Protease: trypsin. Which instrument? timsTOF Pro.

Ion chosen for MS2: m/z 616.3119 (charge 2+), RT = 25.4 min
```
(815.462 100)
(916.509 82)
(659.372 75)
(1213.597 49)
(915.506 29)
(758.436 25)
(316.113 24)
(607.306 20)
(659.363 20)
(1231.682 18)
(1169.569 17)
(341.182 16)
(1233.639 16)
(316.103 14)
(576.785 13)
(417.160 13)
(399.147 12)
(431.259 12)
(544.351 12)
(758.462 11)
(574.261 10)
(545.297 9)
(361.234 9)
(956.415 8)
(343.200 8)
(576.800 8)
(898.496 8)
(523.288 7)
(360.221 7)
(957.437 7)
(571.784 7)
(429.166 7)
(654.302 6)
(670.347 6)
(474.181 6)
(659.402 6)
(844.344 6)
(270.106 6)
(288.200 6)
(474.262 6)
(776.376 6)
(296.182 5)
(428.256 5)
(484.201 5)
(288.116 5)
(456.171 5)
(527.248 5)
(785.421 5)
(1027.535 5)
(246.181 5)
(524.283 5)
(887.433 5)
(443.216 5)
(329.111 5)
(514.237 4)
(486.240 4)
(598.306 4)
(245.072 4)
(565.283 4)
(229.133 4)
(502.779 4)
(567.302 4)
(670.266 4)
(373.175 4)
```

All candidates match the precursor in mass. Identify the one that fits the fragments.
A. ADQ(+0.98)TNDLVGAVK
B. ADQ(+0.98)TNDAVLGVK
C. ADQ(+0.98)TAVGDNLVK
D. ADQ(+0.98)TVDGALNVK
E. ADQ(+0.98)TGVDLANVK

Selected: E, ADQ(+0.98)TGVDLANVK. The number of matched b and y ions is 6 for A, 6 for B, 6 for C, 8 for D and 11 for E.

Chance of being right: 90%
Fragment ions: 246.18 -> y2 +VK, 360.22 -> y3 +N, 431.26 -> y4 +A, 544.35 -> y5 +L, 659.37 -> y6 +D, 758.44 -> y7 +V, 815.46 -> y8 +G, 916.51 -> y9 +T, 316.11 -> b3 +ADQ(+0.98), 417.16 -> b4 +T, 474.18 -> b5 +G, 343.20 -> y3-NH3, 898.50 -> y9-H2O, 1027.54 -> y10-H2O, 571.78 -> y11-H2O++, 399.15 -> b4-H2O, 456.17 -> b5-H2O, 670.27 -> b7-H2O, 288.12 -> a3, 607.31 -> prec-H2O++